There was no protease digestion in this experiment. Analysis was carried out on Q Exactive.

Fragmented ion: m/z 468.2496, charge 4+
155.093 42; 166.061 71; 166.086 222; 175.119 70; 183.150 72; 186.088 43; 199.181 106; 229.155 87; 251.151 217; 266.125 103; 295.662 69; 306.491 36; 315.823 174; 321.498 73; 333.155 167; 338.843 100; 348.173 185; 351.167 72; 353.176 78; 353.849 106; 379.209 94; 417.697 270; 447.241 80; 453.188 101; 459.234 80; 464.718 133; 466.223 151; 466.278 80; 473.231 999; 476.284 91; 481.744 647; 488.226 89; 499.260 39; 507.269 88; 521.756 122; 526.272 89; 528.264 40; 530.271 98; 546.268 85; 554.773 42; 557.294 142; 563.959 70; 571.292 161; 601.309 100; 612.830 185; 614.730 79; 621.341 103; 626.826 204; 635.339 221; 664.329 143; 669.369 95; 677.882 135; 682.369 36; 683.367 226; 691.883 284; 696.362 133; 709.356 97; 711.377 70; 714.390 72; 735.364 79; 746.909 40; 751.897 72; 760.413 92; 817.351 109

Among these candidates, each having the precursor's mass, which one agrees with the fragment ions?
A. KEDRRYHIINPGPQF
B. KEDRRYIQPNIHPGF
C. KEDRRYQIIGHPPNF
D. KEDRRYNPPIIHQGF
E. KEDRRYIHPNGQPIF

Answer: D
b and y ions matched: 1 for A, 1 for B, 1 for C, 12 for D and 1 for E.

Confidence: 99%
Explained peaks:
166.09	y1
351.17	y3
488.23	y4
601.31	y5
714.39	y6
481.74	b7++
321.50	b7+++
530.27	b8++
353.85	b8+++
635.34	b10++
691.88	b11++
760.41	b12++
333.16	y3-H2O
473.23	b7-NH3++
521.76	b8-NH3++
626.83	b10-NH3++
683.37	b11-NH3++
751.90	b12-NH3++
186.09	int(QG)
251.15	int(IH)
266.13	int(HQ)
379.21	int(IHQ)